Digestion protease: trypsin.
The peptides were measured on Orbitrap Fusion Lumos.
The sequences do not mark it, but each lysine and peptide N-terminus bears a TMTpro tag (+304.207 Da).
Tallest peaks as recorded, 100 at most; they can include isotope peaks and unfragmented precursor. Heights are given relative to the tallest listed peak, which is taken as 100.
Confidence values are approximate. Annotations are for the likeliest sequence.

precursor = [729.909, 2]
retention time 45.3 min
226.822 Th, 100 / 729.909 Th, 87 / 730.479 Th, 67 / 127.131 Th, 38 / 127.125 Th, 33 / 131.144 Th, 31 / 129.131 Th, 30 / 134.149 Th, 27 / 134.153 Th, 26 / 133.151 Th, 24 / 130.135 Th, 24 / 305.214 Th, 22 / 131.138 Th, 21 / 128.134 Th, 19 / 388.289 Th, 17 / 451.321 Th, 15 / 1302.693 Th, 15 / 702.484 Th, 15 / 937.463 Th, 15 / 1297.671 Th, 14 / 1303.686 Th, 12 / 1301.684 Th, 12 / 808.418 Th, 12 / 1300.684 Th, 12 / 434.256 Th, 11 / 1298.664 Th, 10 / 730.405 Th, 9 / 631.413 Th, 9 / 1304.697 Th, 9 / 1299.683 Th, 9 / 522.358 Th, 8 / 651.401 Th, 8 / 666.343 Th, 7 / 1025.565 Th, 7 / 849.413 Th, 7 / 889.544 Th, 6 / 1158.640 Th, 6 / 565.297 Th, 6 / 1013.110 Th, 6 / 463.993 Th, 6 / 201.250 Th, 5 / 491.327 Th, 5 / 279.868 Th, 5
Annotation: {"127.125": "reporter", "127.131": "reporter", "128.134": "reporter", "129.131": "reporter", "130.135": "reporter", "131.138": "reporter", "131.144": "reporter", "133.151": "reporter", "134.149": "reporter", "134.153": "reporter", "305.214": "intact tag", "434.256": "b1", "451.321": "y1", "522.358": "y2", "565.297": "b2", "651.401": "y3", "666.343": "b3", "729.909": "precursor 2+", "730.405": "precursor 2+ isotope", "808.418": "b5", "937.463": "b6", "1025.565": "y7"}
Peptide call: EMTAAQ(deam)AK (prob. 99%)
Backbone bonds with an ion: 6 of 7
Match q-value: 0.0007
Source protein: Large ribosomal subunit protein uL13 (rplM, Q6MQH5)
Precursor neutral mass: 1457.803 Da
Order not fixed by the main ion series: none